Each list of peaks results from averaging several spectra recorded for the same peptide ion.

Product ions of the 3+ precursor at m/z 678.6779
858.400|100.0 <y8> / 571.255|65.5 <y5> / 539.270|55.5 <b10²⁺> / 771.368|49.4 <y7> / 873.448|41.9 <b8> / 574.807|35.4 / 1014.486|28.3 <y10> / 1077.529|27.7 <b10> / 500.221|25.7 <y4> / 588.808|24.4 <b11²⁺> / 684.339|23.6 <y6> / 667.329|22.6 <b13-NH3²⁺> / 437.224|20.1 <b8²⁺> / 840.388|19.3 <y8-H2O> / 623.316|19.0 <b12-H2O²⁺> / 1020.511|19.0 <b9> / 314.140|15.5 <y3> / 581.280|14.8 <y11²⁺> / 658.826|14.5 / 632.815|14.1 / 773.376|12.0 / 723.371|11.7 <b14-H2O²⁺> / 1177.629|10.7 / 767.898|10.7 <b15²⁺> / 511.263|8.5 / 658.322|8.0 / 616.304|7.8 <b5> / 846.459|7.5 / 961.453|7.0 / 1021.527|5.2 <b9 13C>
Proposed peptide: LN[Deamidated]HHLSGLFGVSSLAWTGH
Chance of being right: 99%
PTMs: deamidation on N2
Calculated mass: 2033.0119 Da
Cleavages seen: 10 of 18
Protein match: Photosystem I P700 chlorophyll a apoprotein A2 (psaB, P04967)
Protein positions: 175-193
Species: Zea mays

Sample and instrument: This sample is of Zea mays origin. Frag. method: CID.